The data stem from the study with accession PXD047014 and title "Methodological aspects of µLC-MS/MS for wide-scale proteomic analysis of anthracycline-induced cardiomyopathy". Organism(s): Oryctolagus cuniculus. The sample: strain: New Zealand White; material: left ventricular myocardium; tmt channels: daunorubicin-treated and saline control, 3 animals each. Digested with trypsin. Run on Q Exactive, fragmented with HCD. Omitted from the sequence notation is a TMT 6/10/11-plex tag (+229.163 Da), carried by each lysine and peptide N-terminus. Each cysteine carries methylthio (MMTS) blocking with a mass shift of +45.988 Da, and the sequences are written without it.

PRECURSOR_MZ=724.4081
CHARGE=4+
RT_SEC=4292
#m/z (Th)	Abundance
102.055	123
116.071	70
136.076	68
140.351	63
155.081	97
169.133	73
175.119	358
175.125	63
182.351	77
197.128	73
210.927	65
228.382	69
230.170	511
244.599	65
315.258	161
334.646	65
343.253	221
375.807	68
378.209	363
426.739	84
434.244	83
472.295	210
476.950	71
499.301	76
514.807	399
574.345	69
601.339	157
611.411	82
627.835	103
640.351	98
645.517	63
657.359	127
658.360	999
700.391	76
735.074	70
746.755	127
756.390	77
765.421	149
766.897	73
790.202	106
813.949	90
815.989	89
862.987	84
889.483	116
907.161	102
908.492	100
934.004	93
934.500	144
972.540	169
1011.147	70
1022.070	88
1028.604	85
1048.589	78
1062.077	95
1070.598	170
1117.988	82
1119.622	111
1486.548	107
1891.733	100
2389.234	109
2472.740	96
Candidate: LEEGPPVTTVLTREDGLKYYR (99%)
Mods: only the fixed ones; Formula: C125[13C]8H214N30[15N]2O39; Matched intensity: 58%; Bond coverage: 10 of 20
Assignments:
175.119 y1
1028.604 y6
514.807 y6^2+
765.421 y10^2+
972.540 y14^2+
1022.070 y15^2+
1070.598 y16^2+
343.253 b1
472.295 b2
601.339 b3
658.360 b4
934.004 b15^2+
627.835 y8-H2O^2+
862.987 y12-NH3^2+
1062.077 y16-NH3^2+
640.351 b4-H2O
315.258 a1
155.081 internal GP
169.133 internal PV-CO
197.128 internal PV
102.055 immonium E
136.076 immonium Y
230.170 cleaved tag
934.500 b15^2+ isotope